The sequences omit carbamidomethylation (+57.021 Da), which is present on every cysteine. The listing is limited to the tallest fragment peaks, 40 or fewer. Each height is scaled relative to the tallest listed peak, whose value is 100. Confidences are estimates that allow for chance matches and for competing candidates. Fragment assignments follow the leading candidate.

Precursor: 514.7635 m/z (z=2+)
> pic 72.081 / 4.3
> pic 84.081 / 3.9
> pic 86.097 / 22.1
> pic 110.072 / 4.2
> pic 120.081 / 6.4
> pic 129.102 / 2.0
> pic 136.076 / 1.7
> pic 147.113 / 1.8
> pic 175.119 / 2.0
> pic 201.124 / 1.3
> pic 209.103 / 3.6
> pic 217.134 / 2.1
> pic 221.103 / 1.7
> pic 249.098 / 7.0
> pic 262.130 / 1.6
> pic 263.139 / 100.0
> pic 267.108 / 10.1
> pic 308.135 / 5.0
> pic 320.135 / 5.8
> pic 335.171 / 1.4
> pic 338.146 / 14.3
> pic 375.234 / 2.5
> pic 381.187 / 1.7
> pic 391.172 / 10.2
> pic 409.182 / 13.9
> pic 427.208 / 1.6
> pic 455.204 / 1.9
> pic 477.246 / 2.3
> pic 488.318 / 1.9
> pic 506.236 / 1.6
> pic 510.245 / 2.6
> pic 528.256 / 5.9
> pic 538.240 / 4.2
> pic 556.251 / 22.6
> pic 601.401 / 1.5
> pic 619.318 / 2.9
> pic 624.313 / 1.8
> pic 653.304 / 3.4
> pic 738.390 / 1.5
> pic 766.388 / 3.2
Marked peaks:
y2: 263.139
b2: 267.108
b3: 338.146
b4: 409.182
b5: 556.251
b6: 653.304
b7: 766.388
b2-H2O: 249.098
b3-H2O: 320.135
b4-H2O: 391.172
b5-H2O: 538.240
a4: 381.187
a5: 528.256
a7: 738.390
internal-HA: 209.103
internal-HAAF: 427.208
imm. L/I: 86.097
imm. H: 110.072
imm. F: 120.081
Best match: EHAAFPLPF (prob. 0.99)
Modified residues: none; Elemental formula: C51H69N11O12; Error: -0.3 ppm; Intensity explained: 84%; Bonds covered: 6 of 8; Source protein: Glycine cleavage system P protein (gldc, A0A8C4I757); Species: Dicentrarchus labrax; Neutral mass: 1027.512 Da; Termini: one end was not made by the enzyme

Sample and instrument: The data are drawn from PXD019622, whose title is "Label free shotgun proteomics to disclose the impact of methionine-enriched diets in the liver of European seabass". Taxon: Dicentrarchus labrax. Recorded for this sample: material: liver; time: 85 days of feeding. Enzymatic digestion was performed using trypsin. These spectra were measured on Q Exactive.